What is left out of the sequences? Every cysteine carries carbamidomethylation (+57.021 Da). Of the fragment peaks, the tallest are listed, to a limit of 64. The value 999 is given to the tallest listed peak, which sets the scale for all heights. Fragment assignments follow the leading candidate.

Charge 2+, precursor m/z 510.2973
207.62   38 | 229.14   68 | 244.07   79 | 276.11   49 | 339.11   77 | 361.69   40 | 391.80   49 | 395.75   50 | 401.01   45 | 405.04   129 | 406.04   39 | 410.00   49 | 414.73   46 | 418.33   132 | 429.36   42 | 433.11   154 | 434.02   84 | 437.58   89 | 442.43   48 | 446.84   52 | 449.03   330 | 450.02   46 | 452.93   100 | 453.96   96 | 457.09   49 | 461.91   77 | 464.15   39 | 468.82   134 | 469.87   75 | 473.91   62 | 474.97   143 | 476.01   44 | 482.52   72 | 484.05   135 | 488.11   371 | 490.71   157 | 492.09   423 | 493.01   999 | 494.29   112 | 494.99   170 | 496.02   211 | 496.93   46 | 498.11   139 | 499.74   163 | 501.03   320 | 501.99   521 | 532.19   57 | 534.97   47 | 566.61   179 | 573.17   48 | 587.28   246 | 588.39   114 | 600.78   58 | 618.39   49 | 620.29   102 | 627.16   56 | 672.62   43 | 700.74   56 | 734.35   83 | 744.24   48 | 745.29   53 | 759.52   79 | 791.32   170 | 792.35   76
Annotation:
mz,ion
501.99,precursor-NH3²⁺
488.11,y_4
501.03,precursor-H2O²⁺
587.28,y_5
791.32,y_7
433.11,b_4
588.39,y_5 iso1
452.93,y_8²⁺
734.35,y_6
792.35,y_7 iso1
229.14,b_2
532.19,b_5
276.11,y_2
744.24,b_7
Best match: DLGFVVLTR [99%]
Mods: none
Elemental formula: C47H78N12O13
Monoisotopic mass: 1018.5811 Da
Mass error: -1.1 ppm
Bonds covered: 6 of 8

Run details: Sample species: Pieris rapae rapae. The study characterizes the sperm proteome of the Cabbage White butterfly, comparing fertilizing eupyrene sperm with anucleate apyrene sperm. Sperm morphs were separated by panning from wild-caught adult males, pooled three males per biological replicate (six per morph), and analyzed label-free with technical replicates. Recorded for this sample: health: wild-caught adult male. Enzyme used for proteolysis: trypsin. Acquisition details: instrument Orbitrap Fusion Lumos, fragmentation CID. Fragment m/z values are accurate only to about 0.5.